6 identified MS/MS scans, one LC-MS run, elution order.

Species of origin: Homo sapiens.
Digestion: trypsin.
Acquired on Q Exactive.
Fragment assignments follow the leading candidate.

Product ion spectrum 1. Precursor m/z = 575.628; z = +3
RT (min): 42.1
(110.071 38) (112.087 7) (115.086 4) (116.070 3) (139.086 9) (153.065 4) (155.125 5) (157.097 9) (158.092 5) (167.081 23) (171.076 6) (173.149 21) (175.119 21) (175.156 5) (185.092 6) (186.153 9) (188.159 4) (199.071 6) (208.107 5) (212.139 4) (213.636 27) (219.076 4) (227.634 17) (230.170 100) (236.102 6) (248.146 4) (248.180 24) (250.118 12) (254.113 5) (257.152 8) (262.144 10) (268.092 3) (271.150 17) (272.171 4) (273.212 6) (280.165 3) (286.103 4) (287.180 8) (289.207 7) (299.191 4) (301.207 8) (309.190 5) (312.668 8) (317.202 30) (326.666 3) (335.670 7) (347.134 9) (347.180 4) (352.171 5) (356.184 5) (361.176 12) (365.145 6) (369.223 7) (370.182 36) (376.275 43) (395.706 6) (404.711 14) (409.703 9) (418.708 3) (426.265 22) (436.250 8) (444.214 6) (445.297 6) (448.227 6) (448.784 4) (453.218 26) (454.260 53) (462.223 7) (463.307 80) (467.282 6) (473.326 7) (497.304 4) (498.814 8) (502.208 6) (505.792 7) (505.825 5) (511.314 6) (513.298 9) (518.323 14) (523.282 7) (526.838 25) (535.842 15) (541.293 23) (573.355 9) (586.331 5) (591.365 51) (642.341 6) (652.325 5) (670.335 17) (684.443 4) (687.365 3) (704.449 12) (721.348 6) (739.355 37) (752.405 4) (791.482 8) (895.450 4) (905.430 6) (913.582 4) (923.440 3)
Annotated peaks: 376.275 -> y1 +K(tmt), 463.307 -> y2 +S, 591.365 -> y3 +Q, 704.449 -> y4 +L, 791.482 -> y5 +S, 317.202 -> b1 +(tmt)-S, 454.260 -> b2 +H, 227.634 -> b2++, 541.293 -> b3 +S, 271.150 -> b3++, 670.335 -> b4 +E, 335.670 -> b4++, 445.297 -> y2-H2O, 573.355 -> y3-H2O, 287.180 -> y3-H2O++, 436.250 -> b2-H2O, 523.282 -> b3-H2O, 262.144 -> b3-H2O++, 652.325 -> b4-H2O, 326.666 -> b4-H2O++, 739.355 -> b5-H3PO4, 370.182 -> b5-H3PO4++, 418.708 -> b6-H3PO4++, 923.440 -> b7-H3PO4, 462.223 -> b7-H3PO4++, 502.208 -> b7-H2O++, 289.207 -> a1, 426.265 -> a2, 513.298 -> a3, 642.341 -> a4, 157.097 -> int(PS-CO), 167.081 -> int(PS-H2O), 185.092 -> int(PS), 110.071 -> imm(H), 230.170 -> intact tag
Proposed peptide: (tmt)-SHSES(ph)PSLQSK(tmt), probability 0.99
PTMs: a TMT 6/10/11-plex tag on the N-terminus, phosphorylation on S5 and a TMT 6/10/11-plex tag on K11 | Stretches of unproven order: S5-P6

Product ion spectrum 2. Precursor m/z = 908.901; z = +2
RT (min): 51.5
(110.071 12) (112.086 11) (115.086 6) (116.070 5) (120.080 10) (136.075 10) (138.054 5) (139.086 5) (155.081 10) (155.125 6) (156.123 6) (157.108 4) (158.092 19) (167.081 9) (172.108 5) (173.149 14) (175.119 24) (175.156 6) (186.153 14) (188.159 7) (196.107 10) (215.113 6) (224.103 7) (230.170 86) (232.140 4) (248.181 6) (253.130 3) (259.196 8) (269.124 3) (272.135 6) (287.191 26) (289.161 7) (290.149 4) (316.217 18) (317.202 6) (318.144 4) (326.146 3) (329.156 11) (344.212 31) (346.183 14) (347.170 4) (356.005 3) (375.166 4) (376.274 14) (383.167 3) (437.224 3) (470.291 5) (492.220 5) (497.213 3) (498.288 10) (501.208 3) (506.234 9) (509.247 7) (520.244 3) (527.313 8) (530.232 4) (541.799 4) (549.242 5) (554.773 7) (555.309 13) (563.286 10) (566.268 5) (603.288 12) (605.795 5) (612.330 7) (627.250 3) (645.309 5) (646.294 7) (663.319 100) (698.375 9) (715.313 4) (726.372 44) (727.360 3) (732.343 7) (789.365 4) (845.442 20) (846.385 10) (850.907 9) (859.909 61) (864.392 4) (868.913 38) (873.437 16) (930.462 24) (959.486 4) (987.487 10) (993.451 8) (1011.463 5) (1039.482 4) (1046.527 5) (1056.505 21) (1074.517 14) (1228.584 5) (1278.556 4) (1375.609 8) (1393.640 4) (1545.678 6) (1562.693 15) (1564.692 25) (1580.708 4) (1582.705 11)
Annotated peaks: 175.119 -> y1 +R, 232.140 -> y2 +G, 289.161 -> y3 +G, 346.183 -> y4 +G, 509.247 -> y5 +Y, 566.268 -> y6 +G, 663.319 -> y7 +P, 287.191 -> b1 +(tmt)-G, 344.212 -> b2 +G, 498.288 -> b4 +PG, 555.309 -> b5 +G, 612.330 -> b6 +G, 726.372 -> b7 +N, 873.437 -> b8 +F, 930.462 -> b9 +G, 987.487 -> b10 +G, 157.108 -> y1-H2O, 158.092 -> y1-NH3, 215.113 -> y2-NH3, 272.135 -> y3-NH3, 329.156 -> y4-NH3, 492.220 -> y5-NH3, 549.242 -> y6-NH3, 646.294 -> y7-NH3, 732.343 -> y8-H3PO4, 789.365 -> y9-H3PO4, 846.385 -> y10-H3PO4, 993.451 -> y11-H3PO4, 1278.556 -> y15-H3PO4, 1375.609 -> y16-H3PO4, 1056.505 -> b11-H3PO4, 259.196 -> a1, 316.217 -> a2, 470.291 -> a4, 527.313 -> a5, 698.375 -> a7, 845.442 -> a8, 959.486 -> a10, 859.909 -> p-H3PO4++, 155.081 -> int(GP), 269.124 -> int(GPGG), 318.144 -> int(PGY), 375.166 -> int(PGYG), 383.167 -> int(PGGGN), 530.232 -> int(PGGGNF), 112.086 -> imm(R-NH3), 120.080 -> imm(F), 136.075 -> imm(Y), 230.170 -> intact tag
Proposed peptide: (tmt)-GGPGGGNFGGS(ph)PGYGGGR, probability 0.99
PTMs: a TMT 6/10/11-plex tag on the N-terminus and phosphorylation on S11 | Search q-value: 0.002 | Stretches of unproven order: P3-G4

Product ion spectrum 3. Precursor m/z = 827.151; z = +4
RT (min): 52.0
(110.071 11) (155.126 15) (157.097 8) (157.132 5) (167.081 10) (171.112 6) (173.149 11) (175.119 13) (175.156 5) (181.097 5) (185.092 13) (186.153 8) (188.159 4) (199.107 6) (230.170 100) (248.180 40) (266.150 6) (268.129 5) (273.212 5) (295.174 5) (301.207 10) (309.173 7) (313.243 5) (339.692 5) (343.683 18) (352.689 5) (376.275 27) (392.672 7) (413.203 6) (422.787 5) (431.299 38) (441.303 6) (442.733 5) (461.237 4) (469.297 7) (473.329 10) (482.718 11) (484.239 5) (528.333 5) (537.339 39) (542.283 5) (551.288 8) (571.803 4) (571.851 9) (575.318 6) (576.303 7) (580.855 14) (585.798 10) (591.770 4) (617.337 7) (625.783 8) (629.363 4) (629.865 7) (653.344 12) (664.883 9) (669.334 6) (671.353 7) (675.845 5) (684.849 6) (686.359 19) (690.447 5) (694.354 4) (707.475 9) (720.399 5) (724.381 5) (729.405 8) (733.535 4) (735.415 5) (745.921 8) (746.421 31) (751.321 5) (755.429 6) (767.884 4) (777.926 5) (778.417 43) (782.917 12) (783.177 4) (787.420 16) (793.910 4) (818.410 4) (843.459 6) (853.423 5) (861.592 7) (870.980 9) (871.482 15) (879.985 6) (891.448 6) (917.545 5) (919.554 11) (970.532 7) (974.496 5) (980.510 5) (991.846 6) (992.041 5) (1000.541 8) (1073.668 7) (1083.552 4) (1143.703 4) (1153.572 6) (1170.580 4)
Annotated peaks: 376.275 -> y1 +K(tmt), 733.535 -> y2 +K(tmt), 861.592 -> y3 +Q, 431.299 -> y3++, 1073.668 -> y5 +PD, 537.339 -> y5++, 301.207 -> b1 +(tmt)-A, 461.237 -> b2 +C(cam), 617.337 -> b3 +R, 309.173 -> b3++, 392.672 -> b4++ +S(ph), 422.787 -> y3-NH3++, 528.333 -> y5-H2O++, 571.851 -> y6-H3PO4++, 629.363 -> y7-H3PO4++, 664.883 -> y8-H3PO4++, 729.405 -> y9-H3PO4++, 870.980 -> y12-H3PO4++, 1153.572 -> y17-NH3++, 686.359 -> b4-H3PO4, 343.683 -> b4-H3PO4++, 442.733 -> b6-H3PO4++, 482.718 -> b6-H2O++, 1083.552 -> b8-H3PO4, 542.283 -> b8-H3PO4++, 1170.580 -> b9-H3PO4, 585.798 -> b9-H3PO4++, 625.783 -> b9-H2O++, 684.849 -> b11-H3PO4++, 273.212 -> a1, 413.203 -> int(PSVE), 484.239 -> int(PSVEA), 230.170 -> intact tag, 629.865 -> y7-H3PO4++ iso1, 871.482 -> y12-H3PO4++ iso1
Proposed peptide: (tmt)-AC(cam)RS(ph)PTAQSPTPSVEADS(ph)PDQK(tmt)K(tmt) at M+1, probability 0.95
PTMs: a TMT 6/10/11-plex tag on the N-terminus, carbamidomethylation on C2, phosphorylation on S4, phosphorylation on S18, a TMT 6/10/11-plex tag on K22 and a TMT 6/10/11-plex tag on K23 | Stretches of unproven order: P5-S18, P19-D20

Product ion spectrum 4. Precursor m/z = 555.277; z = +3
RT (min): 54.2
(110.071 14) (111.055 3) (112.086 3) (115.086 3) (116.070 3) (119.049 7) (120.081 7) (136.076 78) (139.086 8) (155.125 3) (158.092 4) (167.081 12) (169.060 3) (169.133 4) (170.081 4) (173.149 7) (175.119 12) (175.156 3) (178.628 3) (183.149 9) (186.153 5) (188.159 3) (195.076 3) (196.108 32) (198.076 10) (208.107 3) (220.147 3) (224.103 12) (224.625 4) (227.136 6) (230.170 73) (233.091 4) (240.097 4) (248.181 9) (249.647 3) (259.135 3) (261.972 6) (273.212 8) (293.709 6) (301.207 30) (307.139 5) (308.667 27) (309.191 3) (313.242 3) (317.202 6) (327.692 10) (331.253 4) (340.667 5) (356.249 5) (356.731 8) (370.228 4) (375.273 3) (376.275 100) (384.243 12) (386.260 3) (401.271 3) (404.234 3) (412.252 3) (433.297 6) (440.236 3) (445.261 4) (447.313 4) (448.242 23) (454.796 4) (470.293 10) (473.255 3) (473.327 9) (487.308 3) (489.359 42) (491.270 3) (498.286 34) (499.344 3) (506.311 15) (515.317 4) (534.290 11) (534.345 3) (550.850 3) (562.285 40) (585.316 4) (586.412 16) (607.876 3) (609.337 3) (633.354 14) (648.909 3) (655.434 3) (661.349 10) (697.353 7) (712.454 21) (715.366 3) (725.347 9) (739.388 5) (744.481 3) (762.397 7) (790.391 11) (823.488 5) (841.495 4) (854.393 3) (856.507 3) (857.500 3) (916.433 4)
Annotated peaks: 376.275 -> y1 +K(tmt), 489.359 -> y2 +I, 586.412 -> y3 +P, 293.709 -> y3++, 301.207 -> b1 +(tmt)-A, 448.242 -> b2 +M(ox), 562.285 -> b3 +N, 725.347 -> b4 +Y, 854.393 -> b5 +E, 655.434 -> y4-H3PO4, 712.454 -> y5-H3PO4, 356.731 -> y5-H3PO4++, 841.495 -> y6-H3PO4, 384.243 -> b2-CH4SO, 498.286 -> b3-CH4SO, 661.349 -> b4-CH4SO, 790.391 -> b5-CH4SO, 273.212 -> a1, 534.290 -> a3, 697.353 -> a4, 136.076 -> imm(Y), 230.170 -> intact tag
Proposed peptide: (tmt)-AM(ox)NYEGS(ph)PIK(tmt), probability 0.99
PTMs: a TMT 6/10/11-plex tag on the N-terminus, oxidation on M2, phosphorylation on S7 and a TMT 6/10/11-plex tag on K10 | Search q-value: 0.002 | Stretches of unproven order: G6-S7

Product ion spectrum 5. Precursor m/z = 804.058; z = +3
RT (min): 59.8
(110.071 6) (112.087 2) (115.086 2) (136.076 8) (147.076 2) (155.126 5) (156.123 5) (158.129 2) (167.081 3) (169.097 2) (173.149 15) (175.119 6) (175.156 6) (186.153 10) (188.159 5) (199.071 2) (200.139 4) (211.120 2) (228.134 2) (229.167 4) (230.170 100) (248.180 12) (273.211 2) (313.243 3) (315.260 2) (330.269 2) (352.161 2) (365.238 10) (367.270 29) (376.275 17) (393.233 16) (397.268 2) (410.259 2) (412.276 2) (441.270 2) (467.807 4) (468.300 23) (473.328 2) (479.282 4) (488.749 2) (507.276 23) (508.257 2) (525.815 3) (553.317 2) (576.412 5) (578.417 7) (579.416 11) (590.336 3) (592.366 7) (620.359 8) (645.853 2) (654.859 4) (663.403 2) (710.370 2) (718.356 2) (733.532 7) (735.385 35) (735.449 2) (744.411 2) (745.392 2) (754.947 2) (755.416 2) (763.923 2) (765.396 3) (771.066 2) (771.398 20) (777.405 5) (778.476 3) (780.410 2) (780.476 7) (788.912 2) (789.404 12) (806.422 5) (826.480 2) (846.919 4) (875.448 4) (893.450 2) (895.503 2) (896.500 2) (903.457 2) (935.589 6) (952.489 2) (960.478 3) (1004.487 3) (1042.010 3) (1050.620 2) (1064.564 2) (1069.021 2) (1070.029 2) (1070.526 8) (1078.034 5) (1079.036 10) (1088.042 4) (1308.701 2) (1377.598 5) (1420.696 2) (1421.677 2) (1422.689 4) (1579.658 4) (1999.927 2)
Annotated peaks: 376.275 -> y1 +K(tmt), 733.532 -> y2 +K(tmt), 367.270 -> y2++, 393.233 -> b1 +(tmt)-Y, 507.276 -> b2 +N, 620.359 -> b3 +L, 735.385 -> b4 +D, 806.422 -> b5 +A, 893.450 -> b6 +S, 645.853 -> y7-H3PO4++, 710.370 -> y8-H3PO4++, 846.919 -> y11-H3PO4++, 903.457 -> y12-H3PO4++, 1999.927 -> y13-H2O, 960.478 -> y13-H3PO4++, 718.356 -> b4-NH3, 789.404 -> b5-NH3, 875.448 -> b6-H2O, 1004.487 -> b7-H2O, 1377.598 -> b10-H2O, 1579.658 -> b12-H3PO4, 365.238 -> a1, 479.282 -> a2, 592.366 -> a3, 771.398 -> p-H3PO4+++, 136.076 -> imm(Y), 230.170 -> intact tag
Proposed peptide: (tmt)-YNLDASEEEDS(ph)N(deam)K(tmt)K(tmt), probability 0.90
PTMs: a TMT 6/10/11-plex tag on the N-terminus, phosphorylation on S11, deamidation on N12, a TMT 6/10/11-plex tag on K13 and a TMT 6/10/11-plex tag on K14 | Stretches of unproven order: E7-N12

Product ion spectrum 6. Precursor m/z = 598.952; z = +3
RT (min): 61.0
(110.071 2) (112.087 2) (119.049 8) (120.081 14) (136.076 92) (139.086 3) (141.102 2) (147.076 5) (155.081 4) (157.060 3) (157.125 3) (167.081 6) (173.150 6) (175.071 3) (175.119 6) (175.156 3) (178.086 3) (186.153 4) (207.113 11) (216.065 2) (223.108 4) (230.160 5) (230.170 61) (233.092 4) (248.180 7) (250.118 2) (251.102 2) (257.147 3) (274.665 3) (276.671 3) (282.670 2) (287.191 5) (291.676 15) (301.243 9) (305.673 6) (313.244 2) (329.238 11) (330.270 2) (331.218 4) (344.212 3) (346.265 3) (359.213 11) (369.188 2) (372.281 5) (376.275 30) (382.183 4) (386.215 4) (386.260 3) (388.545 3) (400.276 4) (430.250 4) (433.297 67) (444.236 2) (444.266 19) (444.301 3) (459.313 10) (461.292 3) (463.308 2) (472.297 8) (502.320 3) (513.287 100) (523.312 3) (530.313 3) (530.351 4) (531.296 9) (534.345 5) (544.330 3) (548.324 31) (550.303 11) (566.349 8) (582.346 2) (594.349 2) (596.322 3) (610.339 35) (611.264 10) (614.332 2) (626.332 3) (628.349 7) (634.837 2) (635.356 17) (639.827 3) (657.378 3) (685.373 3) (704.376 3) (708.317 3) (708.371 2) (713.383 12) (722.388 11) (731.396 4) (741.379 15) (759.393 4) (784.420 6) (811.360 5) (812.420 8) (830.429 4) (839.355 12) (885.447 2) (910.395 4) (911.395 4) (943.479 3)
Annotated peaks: 376.275 -> y1 +K(tmt), 433.297 -> y2 +G, 548.324 -> y3 +N(deam), 274.665 -> y3++, 635.356 -> y4 +S, 722.388 -> y5 +S, 885.447 -> y6 +Y, 329.238 -> b1 +(tmt)-V, 444.266 -> b2 +D, 611.264 -> b3 +S(ph), 708.317 -> b4 +P, 839.355 -> b5 +M, 910.395 -> b6 +A, 530.313 -> y3-H2O, 531.296 -> y3-NH3, 704.376 -> y5-H2O, 513.287 -> b3-H3PO4, 610.339 -> b4-H3PO4, 741.379 -> b5-H3PO4, 812.420 -> b6-H3PO4, 301.243 -> a1, 811.360 -> a5, 147.076 -> int(SS-CO), 157.060 -> int(SS-H2O), 175.071 -> int(SS), 223.108 -> int(YS-CO), 233.092 -> int(YS-H2O), 251.102 -> int(YS), 136.076 -> imm(Y), 230.170 -> intact tag, 911.395 -> b6 iso1
Proposed peptide: (tmt)-VDS(ph)PMAYSSN(deam)GK(tmt), probability 0.90
PTMs: a TMT 6/10/11-plex tag on the N-terminus, phosphorylation on S3, deamidation on N10 and a TMT 6/10/11-plex tag on K12 | Stretches of unproven order: none